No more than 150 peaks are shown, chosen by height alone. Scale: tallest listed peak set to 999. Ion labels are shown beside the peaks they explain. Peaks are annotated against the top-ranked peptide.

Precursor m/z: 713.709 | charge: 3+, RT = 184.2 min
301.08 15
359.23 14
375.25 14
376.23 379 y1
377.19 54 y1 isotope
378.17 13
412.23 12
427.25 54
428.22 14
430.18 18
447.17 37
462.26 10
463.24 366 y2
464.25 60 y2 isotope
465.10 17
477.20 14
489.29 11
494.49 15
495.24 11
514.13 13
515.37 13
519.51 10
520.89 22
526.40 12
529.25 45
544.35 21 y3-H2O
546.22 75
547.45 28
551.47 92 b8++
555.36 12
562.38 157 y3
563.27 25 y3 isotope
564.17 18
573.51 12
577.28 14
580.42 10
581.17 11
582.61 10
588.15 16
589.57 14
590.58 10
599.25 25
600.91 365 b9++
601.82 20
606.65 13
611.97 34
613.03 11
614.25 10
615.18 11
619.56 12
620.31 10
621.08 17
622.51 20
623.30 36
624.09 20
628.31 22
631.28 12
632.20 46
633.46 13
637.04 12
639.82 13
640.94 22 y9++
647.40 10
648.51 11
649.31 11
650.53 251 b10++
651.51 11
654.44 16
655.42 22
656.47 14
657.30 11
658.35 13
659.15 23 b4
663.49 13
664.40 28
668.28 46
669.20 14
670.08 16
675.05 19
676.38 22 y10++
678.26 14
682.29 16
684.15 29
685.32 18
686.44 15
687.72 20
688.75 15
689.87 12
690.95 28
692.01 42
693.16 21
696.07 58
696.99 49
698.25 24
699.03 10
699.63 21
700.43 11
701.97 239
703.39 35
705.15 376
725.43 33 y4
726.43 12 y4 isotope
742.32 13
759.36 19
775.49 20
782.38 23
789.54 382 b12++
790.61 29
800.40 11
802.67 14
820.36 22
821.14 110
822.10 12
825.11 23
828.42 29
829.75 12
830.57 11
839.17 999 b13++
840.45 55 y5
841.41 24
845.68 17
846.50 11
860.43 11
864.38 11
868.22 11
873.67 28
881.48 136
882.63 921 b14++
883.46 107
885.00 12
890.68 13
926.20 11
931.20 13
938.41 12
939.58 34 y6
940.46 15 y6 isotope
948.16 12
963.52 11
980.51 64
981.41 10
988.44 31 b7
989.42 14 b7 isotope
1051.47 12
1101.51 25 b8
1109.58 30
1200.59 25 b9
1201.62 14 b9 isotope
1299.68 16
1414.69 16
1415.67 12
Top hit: [+229.1629]-GEDQEAELVVDYVSK[+229.1629]
Confidence in the match: probable
Theoretical neutral mass: 2138.1149 Da
Share of listed intensity explained: 58%
Cleavages seen: 11 of 14
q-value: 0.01
Stretches of unproven order: G1-Q4

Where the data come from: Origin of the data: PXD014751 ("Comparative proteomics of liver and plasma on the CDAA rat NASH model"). Sample origin: Rattus norvegicus. Conditions of this sample: strain: Han Wistar (RjHan:WI); time: 12 weeks on diet; diet: CDAA and CSAA animals mixed in one TMT plex. The protease used was trypsin. Which instrument and fragmentation? Orbitrap Fusion Lumos and CID. Fragments were measured at unit resolution, so match them within 0.5 m/z.